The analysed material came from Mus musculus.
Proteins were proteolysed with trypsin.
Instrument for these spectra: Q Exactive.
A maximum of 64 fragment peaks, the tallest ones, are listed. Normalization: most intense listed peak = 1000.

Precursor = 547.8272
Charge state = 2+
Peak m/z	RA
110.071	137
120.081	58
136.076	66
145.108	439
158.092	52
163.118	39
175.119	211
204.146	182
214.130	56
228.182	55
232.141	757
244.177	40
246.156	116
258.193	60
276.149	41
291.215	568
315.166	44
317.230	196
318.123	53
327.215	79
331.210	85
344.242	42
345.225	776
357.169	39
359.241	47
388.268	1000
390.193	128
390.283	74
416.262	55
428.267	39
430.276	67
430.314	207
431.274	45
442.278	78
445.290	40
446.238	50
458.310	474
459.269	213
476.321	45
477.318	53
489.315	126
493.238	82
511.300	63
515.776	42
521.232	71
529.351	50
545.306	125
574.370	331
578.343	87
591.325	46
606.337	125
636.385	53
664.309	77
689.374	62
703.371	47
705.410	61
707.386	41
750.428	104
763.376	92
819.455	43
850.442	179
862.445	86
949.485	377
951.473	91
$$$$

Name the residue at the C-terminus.
Lysine (K)

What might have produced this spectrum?
[iTRAQ4plex]-SINFTPK[iTRAQ4plex] - 0.99

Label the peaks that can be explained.
388.268 (y2+); 345.225 (b2+); 232.141 (b1+); 291.215 (y1+); 145.108 (cleaved tag); 459.269 (b3+); 317.230 (a2+); 204.146 (a1+); 489.315 (y3+); 606.337 (b4+); 750.428 (y5+); 578.343 (a4+); 327.215 (b2-H2O+); 689.374 (b5-H2O+); 120.081 (F immonium); 636.385 (y4+); 431.274 (a3+); 707.386 (b5+)

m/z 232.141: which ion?
m/z 232.141 is due to b1+, that is, the first residue (S), charge 1+.